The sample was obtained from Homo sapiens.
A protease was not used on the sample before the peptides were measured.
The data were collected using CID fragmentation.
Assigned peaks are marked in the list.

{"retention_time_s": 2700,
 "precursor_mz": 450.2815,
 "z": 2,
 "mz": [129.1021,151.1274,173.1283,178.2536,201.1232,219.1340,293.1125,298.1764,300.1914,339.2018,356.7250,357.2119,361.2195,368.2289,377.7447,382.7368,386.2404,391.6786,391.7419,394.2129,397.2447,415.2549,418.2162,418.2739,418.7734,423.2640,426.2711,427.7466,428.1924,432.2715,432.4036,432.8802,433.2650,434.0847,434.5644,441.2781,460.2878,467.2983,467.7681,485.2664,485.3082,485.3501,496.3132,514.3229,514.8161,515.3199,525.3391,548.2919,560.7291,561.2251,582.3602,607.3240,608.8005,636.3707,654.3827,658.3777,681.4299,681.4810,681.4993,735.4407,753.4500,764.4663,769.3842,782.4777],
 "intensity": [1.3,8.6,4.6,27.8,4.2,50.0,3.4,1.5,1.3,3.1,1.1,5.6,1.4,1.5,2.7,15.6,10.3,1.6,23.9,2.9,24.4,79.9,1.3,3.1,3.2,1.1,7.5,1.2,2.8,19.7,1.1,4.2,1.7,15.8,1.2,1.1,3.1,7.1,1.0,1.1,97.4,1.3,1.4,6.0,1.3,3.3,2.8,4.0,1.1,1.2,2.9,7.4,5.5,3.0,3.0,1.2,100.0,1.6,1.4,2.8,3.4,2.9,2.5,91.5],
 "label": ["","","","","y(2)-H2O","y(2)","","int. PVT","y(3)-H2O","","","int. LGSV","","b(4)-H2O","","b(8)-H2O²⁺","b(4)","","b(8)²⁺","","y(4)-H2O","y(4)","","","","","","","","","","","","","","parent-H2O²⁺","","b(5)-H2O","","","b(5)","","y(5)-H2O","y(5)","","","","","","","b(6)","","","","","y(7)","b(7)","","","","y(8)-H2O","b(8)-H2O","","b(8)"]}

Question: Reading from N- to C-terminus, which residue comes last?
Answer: Valine (V)

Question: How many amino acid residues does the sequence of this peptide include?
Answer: 9 residues.

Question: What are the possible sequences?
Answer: KLGSVPVTV
Confidence: confident
Competing matches: nothing close

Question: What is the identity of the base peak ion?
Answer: Peak at m/z 681.4299, assigned b(7): the first 7 residues (KLGSVPV), charge 1+.

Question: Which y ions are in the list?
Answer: y2, y4, y5 and y7.